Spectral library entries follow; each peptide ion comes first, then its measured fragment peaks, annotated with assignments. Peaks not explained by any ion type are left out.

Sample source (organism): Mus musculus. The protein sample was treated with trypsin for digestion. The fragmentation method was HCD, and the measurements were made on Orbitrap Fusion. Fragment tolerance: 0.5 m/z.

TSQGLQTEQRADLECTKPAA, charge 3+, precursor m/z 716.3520
143.15 93 = y2-H2O;
161.08 255 = y2;
171.08 108 = b2-H2O;
189.13 198 = b2;
258.13 824 = y3;
299.14 206 = b3-H2O;
317.13 45 = b3;
356.15 50 = b4-H2O;
374.23 114 = b4;
386.22 129 = y4;
487.30 140 = y5 or b5;
587.87 105 = y11 2+;
590.29 110 = y6;
647.91 600 = y18-H2O 3+;
652.06 259 = y12 2+;
653.90 171 = y18 3+;
767.14 606 = y14 2+;
831.10 662 = y15 2+ or b15 2+;
887.66 258 = y16 2+;
916.22 1000 = y17 2+;
980.30 311 = y18 2+;
1000.59 68 = y10-H2O;
1023.78 68 = y19 2+
Confidence in the match: 99%